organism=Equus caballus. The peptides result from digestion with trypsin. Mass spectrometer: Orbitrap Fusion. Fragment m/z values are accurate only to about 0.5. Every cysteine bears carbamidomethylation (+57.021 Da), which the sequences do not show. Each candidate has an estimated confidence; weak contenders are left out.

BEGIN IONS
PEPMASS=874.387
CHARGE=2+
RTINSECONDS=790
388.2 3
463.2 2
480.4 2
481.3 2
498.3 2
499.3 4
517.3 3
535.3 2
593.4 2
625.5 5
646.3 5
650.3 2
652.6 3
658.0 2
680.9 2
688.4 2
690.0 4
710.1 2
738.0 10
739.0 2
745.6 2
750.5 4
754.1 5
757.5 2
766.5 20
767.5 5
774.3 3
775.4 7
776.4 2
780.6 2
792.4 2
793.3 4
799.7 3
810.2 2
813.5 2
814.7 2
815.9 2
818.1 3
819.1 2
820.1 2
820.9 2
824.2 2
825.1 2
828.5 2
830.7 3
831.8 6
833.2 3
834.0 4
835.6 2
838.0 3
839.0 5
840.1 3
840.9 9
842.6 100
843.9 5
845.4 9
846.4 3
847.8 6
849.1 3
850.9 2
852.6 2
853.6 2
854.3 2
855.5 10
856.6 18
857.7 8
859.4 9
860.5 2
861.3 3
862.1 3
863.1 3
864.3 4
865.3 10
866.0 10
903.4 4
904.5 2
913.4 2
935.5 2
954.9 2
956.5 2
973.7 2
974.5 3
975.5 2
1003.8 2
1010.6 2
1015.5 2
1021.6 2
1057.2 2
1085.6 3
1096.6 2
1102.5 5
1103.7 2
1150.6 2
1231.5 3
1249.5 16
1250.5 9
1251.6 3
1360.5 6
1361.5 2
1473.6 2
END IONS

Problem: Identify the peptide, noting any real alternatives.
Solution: (-17.03)-QEEEM(+15.99)QAKEEELQK
Certainty: 0.99
Other possibilities: -

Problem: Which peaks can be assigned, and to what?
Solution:
m/z 1249.5: y10
m/z 865.3: precursor-H2O 2+
m/z 845.4: b7
m/z 1250.5: y10 isotope
m/z 775.4: y6
m/z 1360.5: b11
m/z 903.4: y7
m/z 974.5: y8
m/z 774.3: b6
m/z 846.4: b7 isotope
m/z 517.3: y4
m/z 388.2: y3
m/z 1473.6: b12
m/z 975.5: y8 isotope
m/z 776.4: y6 isotope
m/z 904.5: y7 isotope

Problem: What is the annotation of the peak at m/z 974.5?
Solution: That's y8 at m/z 974.5, in other words the last 8 residues (AKEEELQK), charge 1+.

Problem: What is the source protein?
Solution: Myosin-11 (MYH11, A0A5F5PQB1), residues 857 to 870.